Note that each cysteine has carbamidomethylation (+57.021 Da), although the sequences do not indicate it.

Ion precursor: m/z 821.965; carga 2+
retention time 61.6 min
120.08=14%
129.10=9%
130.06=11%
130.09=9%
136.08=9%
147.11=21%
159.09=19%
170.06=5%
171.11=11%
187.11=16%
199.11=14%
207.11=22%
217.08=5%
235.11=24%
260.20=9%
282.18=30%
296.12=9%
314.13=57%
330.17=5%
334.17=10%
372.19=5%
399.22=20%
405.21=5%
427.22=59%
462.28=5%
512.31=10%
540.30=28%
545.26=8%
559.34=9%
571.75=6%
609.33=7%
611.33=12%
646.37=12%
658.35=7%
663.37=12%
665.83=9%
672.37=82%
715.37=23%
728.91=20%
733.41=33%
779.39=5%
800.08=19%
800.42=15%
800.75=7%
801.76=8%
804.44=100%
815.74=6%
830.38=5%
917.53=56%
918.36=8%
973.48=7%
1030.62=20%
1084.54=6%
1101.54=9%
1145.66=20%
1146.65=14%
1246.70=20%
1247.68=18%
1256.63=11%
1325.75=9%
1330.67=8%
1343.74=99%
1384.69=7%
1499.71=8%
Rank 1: VSIPTDLIASSGEIIK
Assignment confidence: firm
Other contenders: n/a
Mods: none
Cleavages seen: 9 of 15
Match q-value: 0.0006
Source protein: Dystroglycan 1 (Dag1, Q62165)
Protein positions: 78-93
Species: Mus musculus
Neutral mass: 1641.915 Da
Order not shown by the fragments: V1-S2, P4-L7, G12-I14
Peak assignments:
120.08=14% "n/a"
129.10=9% "y1-H2O"
130.06=11% "n/a"
130.09=9% "y1-NH3"
136.08=9% "n/a"
147.11=21% "y1"
159.09=19% "n/a"
170.06=5% "n/a"
171.11=11% "PT-CO internal"
187.11=16% "b2"
199.11=14% "PT internal"
207.11=22% "n/a"
217.08=5% "TD internal"
235.11=24% "n/a"
260.20=9% "y2"
282.18=30% "b3-H2O"
296.12=9% "PTD-H2O internal"
314.13=57% "PTD internal"
330.17=5% "n/a"
334.17=10% "n/a"
372.19=5% "n/a"
399.22=20% "SIPT internal"
405.21=5% "n/a"
427.22=59% "IPTD internal"
462.28=5% "n/a"
512.31=10% "n/a"
540.30=28% "PTDLI internal"
545.26=8% "n/a"
559.34=9% "y5"
571.75=6% "n/a"
609.33=7% "n/a"
611.33=12% "PTDLIA internal"
646.37=12% "y6"
658.35=7% "n/a"
663.37=12% "y13-H2O++"
665.83=9% "n/a"
672.37=82% "y13++"
715.37=23% "n/a"
728.91=20% "y14++"
733.41=33% "y7"
779.39=5% "n/a"
800.08=19% "n/a"
800.42=15% "n/a"
800.75=7% "n/a"
801.76=8% "n/a"
804.44=100% "y8"
815.74=6% "n/a"
830.38=5% "n/a"
917.53=56% "y9"
918.36=8% "n/a"
973.48=7% "n/a"
1030.62=20% "n/a"
1084.54=6% "n/a"
1101.54=9% "n/a"
1145.66=20% "n/a"
1146.65=14% "n/a"
1246.70=20% "n/a"
1247.68=18% "n/a"
1256.63=11% "n/a"
1325.75=9% "n/a"
1330.67=8% "n/a"
1343.74=99% "y13"
1384.69=7% "n/a"
1499.71=8% "n/a"

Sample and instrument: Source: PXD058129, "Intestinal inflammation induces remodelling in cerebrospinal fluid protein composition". The sample is from Mus musculus. Experimental condition: material: cerebrospinal fluid; extract: ENRICH-iST bead enrichment. Proteins were cut into peptides with trypsin. Tandem mass spectra were obtained on Q Exactive.